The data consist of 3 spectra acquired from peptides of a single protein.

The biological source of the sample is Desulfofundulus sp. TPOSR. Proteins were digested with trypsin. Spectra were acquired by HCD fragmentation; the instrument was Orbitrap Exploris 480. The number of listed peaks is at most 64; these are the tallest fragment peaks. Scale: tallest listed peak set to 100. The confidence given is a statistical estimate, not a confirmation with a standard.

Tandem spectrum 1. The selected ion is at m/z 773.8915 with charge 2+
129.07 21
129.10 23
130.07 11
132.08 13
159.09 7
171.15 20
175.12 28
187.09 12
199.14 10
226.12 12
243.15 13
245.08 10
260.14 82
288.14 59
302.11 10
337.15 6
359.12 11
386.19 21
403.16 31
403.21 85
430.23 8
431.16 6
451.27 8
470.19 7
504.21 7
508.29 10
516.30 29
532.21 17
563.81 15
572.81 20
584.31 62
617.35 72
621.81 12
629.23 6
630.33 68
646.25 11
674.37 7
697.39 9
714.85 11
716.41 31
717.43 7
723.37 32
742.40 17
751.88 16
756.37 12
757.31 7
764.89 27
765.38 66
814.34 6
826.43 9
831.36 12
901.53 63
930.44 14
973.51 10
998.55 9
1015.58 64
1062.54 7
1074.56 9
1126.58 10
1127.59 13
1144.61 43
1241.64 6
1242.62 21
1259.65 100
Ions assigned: 159.09 (W immonium), 175.12 (y1), 243.15 (internal NK), 245.08 (internal DE), 260.14 (a2), 288.14 (b2), 302.11 (internal WD), 359.12 (internal DEN), 386.19 (y3-NH3), 403.16 (b3), 403.21 (y3), 431.16 (internal WDE), 451.27 (y8++), 504.21 (a4), 508.29 (y9++), 516.30 (y4), 532.21 (b4), 563.81 (y10-H2O++), 572.81 (y10++), 617.35 (y5), 621.81 (y11-NH3++), 629.23 (b5-NH3), 630.33 (y11++), 646.25 (b5), 714.85 (y12-NH3++), 716.41 (y6), 723.37 (y12++), 764.89 (p-H2O++), 765.38 (p-NH3++), 814.34 (b7-NH3), 831.36 (b7), 901.53 (y8), 930.44 (b8), 998.55 (y9-NH3), 1015.58 (y9), 1127.59 (y10-NH3), 1242.62 (y11-NH3), 1259.65 (y11)
Peptide: TWDENKGVTLPMR - 99%

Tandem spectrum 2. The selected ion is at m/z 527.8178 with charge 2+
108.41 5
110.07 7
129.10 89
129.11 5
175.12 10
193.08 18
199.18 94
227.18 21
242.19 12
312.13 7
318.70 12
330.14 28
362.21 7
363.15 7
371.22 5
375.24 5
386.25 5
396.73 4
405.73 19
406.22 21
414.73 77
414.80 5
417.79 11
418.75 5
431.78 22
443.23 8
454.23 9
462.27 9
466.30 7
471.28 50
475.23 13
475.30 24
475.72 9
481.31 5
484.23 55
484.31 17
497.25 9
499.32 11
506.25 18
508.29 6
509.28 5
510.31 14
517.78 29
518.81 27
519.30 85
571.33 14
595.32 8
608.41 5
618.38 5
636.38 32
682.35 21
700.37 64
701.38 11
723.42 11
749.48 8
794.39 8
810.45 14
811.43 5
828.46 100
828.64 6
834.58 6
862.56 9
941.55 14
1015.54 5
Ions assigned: 110.07 (H immonium), 193.08 (y2), 199.18 (a2), 227.18 (b2), 242.19 (internal LK), 312.13 (y3-H2O), 330.14 (y3), 405.73 (y7-H2O++), 406.22 (y7-NH3++), 414.73 (y7++), 431.78 (b7++), 443.23 (y4), 462.27 (y8-H2O++), 466.30 (b4-H2O), 471.28 (y8++), 475.30 (b8++), 484.31 (b4), 499.32 (internal LKEK), 508.29 (internal EKLH), 518.81 (p-H2O++), 519.30 (p-NH3++), 571.33 (y5), 682.35 (y6-H2O), 700.37 (y6), 810.45 (y7-H2O), 811.43 (y7-NH3), 828.46 (y7), 862.56 (b7), 941.55 (y8)
Peptide: LLKEKLHSS - 99%

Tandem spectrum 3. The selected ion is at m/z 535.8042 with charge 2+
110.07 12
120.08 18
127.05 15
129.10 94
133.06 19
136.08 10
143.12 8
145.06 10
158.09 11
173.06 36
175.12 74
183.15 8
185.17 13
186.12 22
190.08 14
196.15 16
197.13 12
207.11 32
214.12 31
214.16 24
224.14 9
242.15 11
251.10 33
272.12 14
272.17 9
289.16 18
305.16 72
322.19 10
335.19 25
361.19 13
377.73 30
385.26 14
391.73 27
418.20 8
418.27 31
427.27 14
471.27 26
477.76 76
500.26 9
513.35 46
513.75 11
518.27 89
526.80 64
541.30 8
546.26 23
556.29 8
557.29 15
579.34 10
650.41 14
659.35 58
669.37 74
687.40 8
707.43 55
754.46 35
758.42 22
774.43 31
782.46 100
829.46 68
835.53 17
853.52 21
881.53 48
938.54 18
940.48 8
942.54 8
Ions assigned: 158.09 (y1-NH3), 175.12 (y1), 214.16 (a2), 224.14 (b2-H2O), 242.15 (b2), 289.16 (y3), 418.20 (y4), 526.80 (p-H2O++), 546.26 (y5), 659.35 (y6), 758.42 (y7), 829.46 (y8), 942.54 (y9)
Peptide: QIAVLQEGGR - 99%

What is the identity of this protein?
Aspartyl/glutamyl-tRNA(Asn/Gln) amidotransferase subunit B (gatB, A0A1M6ITQ7, Desulfofundulus thermosubterraneus).

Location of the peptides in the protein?
QIAVLQEGGR (237-246), TWDENKGVTLPMR (253-265), LLKEKLHSS (473-481).

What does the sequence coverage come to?
The protein has 481 residues and they cover 32 of them (7%).